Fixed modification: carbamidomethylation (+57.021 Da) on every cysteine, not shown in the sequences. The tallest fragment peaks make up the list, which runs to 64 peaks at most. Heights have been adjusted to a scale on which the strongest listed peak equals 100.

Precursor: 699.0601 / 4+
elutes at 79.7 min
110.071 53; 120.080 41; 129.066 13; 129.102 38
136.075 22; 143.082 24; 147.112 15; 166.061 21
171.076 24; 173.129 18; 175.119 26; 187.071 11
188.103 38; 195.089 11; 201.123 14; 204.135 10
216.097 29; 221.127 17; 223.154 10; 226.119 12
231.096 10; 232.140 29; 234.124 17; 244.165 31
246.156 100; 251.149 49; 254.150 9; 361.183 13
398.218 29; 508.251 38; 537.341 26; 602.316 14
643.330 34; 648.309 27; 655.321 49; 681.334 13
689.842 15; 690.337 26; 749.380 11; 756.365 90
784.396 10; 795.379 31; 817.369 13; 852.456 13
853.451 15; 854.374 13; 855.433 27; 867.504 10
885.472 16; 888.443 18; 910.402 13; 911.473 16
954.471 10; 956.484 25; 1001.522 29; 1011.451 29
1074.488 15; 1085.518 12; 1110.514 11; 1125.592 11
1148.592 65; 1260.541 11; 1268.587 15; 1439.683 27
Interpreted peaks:
175.119	y1 +R
246.156	y2 +A
361.183	y3 +D
508.251	y4 +F
655.321	y5 +F
756.365	y6 +T
855.433	y7 +V
956.484	y8 +T
1085.518	y9 +E
1439.683	y12 +PQE
784.396	y13^2 +K
216.097	b2 +NT
188.103	a2
110.071	immonium H
120.080	immonium F
Peptide: NTEDGEGQEEHKPQEETVTFFDAR [high, 99%]
PTMs: none
Molecular formula: C117H173N33O47
Protein match: AHNAK nucleoprotein 2 (Ahnak2, A0A7N9VR94)
Position in protein: 3424-3447
Species: Mus musculus
Measured neutral mass: 2792.211 Da
Probably mixed in: IHFIEAQDLQGK (2+), giving y1 147.112, y2 204.135, b2 251.149, b3 398.218, y8 888.443, b8 954.471, y9 1001.522, y10 1148.592

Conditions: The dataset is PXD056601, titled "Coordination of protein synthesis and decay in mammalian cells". The material is from Mus musculus. Digested with trypsin. Instrument: Orbitrap Exploris 480 (fragmentation by HCD).